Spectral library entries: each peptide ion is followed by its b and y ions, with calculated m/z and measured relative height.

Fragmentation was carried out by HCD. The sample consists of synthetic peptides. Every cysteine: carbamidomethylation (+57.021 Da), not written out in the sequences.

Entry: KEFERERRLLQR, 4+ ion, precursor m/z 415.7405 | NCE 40
BEGIN PEAKS
1) {175.119, 874} (y1)
2) {281.187, 125} (y6³⁺)
3) {303.178, 250} (y2)
4) {343.227, 300} (y5²⁺)
5) {376.235, 300} (y8³⁺)
6) {416.262, 475} (y3)
7) {419.250, 50} (y9³⁺)
8) {421.278, 275} (y6²⁺)
9) {453.261, 50} (b10³⁺)
10) {468.272, 599} (y10³⁺)
11) {485.799, 75} (y7²⁺)
12) {488.254, 50} (b7²⁺)
13) {511.287, 999} (y11³⁺)
14) {529.346, 500} (y4)
END PEAKS

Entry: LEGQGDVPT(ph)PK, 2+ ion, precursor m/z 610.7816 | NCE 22
BEGIN PEAKS
1) {243.134, 559} (b2)
2) {244.166, 100} (y2)
3) {300.155, 50} (b3)
4) {425.180, 30} (y3)
5) {428.214, 110} (b4)
6) {489.718, 60} (y9²⁺)
7) {522.232, 240} (y4)
8) {554.240, 110} (y10²⁺)
9) {600.262, 60} (b6)
10) {621.301, 100} (y5)
11) {699.331, 80} (b7)
12) {736.328, 40} (y6)
13) {793.349, 440} (y7)
14) {977.398, 30} (b9)
15) {978.429, 999} (y9)
16) {1107.472, 50} (y10)
END PEAKS

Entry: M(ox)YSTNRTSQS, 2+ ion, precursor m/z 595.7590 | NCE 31
BEGIN PEAKS
1) {106.050, 20} (y1)
2) {234.108, 40} (y2)
3) {311.106, 380} (b2)
4) {321.140, 30} (y3)
5) {398.138, 70} (b3)
6) {479.208, 30} (b8²⁺)
7) {578.289, 30} (y5)
8) {692.332, 130} (y6)
9) {769.330, 30} (b6)
10) {793.380, 350} (y7)
11) {880.412, 999} (y8)
12) {957.409, 120} (b8)
13) {1043.475, 170} (y9)
END PEAKS

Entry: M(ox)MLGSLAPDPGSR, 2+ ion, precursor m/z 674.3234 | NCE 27
BEGIN PEAKS
1) {175.119, 10} (y1)
2) {279.083, 509} (b2)
3) {392.167, 220} (b3)
4) {416.225, 999} (y4)
5) {449.189, 60} (b4)
6) {531.252, 20} (y5)
7) {535.285, 10} (y11²⁺)
8) {536.221, 60} (b5)
9) {628.305, 599} (y6)
10) {649.305, 70} (b6)
11) {699.342, 440} (y7)
12) {720.342, 110} (b7)
13) {812.426, 170} (y8)
14) {899.458, 180} (y9)
15) {932.422, 40} (b9)
16) {956.480, 529} (y10)
17) {1069.564, 529} (y11)
END PEAKS

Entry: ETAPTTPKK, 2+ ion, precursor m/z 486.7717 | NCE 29
BEGIN PEAKS
1) {147.113, 100} (y1)
2) {231.098, 130} (b2)
3) {275.208, 30} (y2)
4) {302.135, 30} (b3)
5) {336.208, 859} (y6²⁺)
6) {371.727, 230} (y7²⁺)
7) {372.261, 260} (y3)
8) {422.250, 40} (y8²⁺)
9) {473.308, 140} (y4)
10) {574.356, 150} (y5)
11) {671.409, 999} (y6)
12) {742.446, 410} (y7)
13) {826.430, 20} (b8)
14) {843.493, 30} (y8)
END PEAKS

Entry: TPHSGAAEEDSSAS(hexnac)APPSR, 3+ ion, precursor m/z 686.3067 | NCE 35
BEGIN PEAKS
1) {175.119, 50} (y1)
2) {199.108, 90} (b2)
3) {228.632, 90} (y4²⁺)
4) {336.167, 200} (b3)
5) {359.204, 110} (y3)
6) {423.199, 50} (b4)
7) {456.257, 999} (y4)
8) {498.207, 30} (b10²⁺)
9) {527.294, 230} (y5)
10) {551.257, 40} (b6)
11) {622.294, 60} (b7)
12) {751.337, 120} (b8)
13) {817.405, 50} (y6)
END PEAKS